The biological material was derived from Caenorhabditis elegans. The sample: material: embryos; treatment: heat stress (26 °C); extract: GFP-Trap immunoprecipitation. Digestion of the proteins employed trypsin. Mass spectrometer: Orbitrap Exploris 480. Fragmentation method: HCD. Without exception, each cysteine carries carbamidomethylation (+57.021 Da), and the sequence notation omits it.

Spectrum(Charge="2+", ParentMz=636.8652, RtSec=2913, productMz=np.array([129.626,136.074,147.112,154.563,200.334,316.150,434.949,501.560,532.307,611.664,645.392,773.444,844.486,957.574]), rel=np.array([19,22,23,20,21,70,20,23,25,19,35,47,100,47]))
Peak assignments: 147.112 = y1+, 532.307 = y5+, 645.392 = y6+, 773.444 = y7+, 844.486 = y8+, 957.574 = y9+, 316.150 = b3+
Best match: SDLLAQIQSGIK
Assignment confidence: 0.90
Calculated mass: 1271.7085 Da | Backbone bonds with an ion: 6 of 11 | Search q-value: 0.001 | Neutral mass: 1271.716 Da